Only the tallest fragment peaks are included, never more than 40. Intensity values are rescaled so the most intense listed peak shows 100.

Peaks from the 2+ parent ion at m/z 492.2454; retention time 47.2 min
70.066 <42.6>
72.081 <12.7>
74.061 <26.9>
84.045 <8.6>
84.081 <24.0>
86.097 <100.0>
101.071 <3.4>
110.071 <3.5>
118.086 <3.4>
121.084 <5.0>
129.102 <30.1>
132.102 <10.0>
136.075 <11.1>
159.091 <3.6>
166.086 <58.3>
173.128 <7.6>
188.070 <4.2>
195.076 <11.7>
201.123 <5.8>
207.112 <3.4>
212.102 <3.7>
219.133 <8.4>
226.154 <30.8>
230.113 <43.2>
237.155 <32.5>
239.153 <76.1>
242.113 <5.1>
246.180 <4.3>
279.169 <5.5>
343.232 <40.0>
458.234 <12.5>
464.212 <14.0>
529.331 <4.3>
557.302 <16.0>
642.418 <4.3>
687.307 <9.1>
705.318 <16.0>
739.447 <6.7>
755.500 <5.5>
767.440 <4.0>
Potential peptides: {"KYGDPGSLF": "probable, 90%"}
Modified residues: none
Molecular formula: C46H66N10O14
Calculated monoisotopic mass: 982.4760 Da
Precursor error: +0.3 ppm
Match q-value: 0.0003
Species: Homo sapiens
Observed mass: 982.476 Da
Order taken from the database: K1-D4, P5-S7
What each peak is: 70.066 imm(P) | 84.081 imm(K-NH3) | 86.097 imm(L/I) | 136.075 imm(Y) | 166.086 y1 | 242.113 internal-PGS | 279.169 y2 | 464.212 b4 | 687.307 b7-H2O | 705.318 b7
Probably co-isolated: TQILSVPKV, 2+, precursor 492.81. Ions: 118.086 y1 | 230.113 b2 | 246.180 y2 | 343.232 y3 | 529.331 y5 | 642.418 y6 | 755.500 y7

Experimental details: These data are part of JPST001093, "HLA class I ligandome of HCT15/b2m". The biological material was derived from Homo sapiens. Peptides analyzed as is, no protease digest. Spectra from Q Exactive.